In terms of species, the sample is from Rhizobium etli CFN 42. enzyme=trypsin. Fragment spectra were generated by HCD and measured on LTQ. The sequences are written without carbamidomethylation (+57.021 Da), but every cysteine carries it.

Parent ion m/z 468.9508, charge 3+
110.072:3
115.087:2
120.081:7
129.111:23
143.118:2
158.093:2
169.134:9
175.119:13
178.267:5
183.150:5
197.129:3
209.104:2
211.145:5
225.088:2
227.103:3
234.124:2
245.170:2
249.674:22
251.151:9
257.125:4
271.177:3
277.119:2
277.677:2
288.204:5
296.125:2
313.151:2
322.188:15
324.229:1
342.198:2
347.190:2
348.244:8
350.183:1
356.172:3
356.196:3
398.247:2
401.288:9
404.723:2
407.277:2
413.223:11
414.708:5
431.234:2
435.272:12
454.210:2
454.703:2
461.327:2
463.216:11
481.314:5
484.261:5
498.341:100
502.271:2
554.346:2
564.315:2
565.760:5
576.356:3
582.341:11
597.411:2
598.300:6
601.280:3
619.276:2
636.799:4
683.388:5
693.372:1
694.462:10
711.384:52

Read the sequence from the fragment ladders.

Precursor neutral mass is 1403.831 Da (m/z 468.9508, charge state 3+).

With water plus a proton (19.018) as the starting point, the y ladder from the C-terminus reads:
y1 175.119: +156.101 = R
y2 288.204: +113.085 = L/I
y3 401.288: +113.084 = L/I
y4 498.341: +97.053 = P
y5 597.411: +99.070 = V
y6 694.462: +97.051 = P
Final y -> MH+: 710.38 = an unresolved gap

The b ions, taken from the N-terminus, build up from a proton (1.007):
b2 251.151: +250.144 = possibly H + L/I
b3 322.188: +71.037 = A
b4 435.272: +113.084 = L/I
b5 582.341: +147.069 = F
b6 711.384: +129.043 = E

The steps fix [250.144]ALFEPVPLLR, where a mass stands for residues that they leave open. L is written for L/I.

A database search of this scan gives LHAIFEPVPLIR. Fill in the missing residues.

250.144 Da is LH, whose residues add up to 250.143.
Peptide mass: 1403.829 Da (calculated).

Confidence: confident
What each peak is:
mz,ion
498.34,y4
711.38,b6
249.67,y4^2
322.19,b3
175.12,y1
435.27,b4
582.34,b5
694.46,y6
169.13,internal PV-CO
251.15,b2
401.29,y3
120.08,F immonium
211.15,internal PL
683.39,a6
288.20,y2
481.31,y4-NH3
183.15,internal PL-CO
110.07,H immonium
271.18,y2-NH3
197.13,internal PV
356.20,b6^2
227.10,internal EP
554.35,a5
407.28,a4
277.12,internal FE
597.41,y5
404.72,b7^2
158.09,y1-NH3
209.10,internal HA
347.19,b6-H2O^2
324.23,internal PLI
693.37,b6-H2O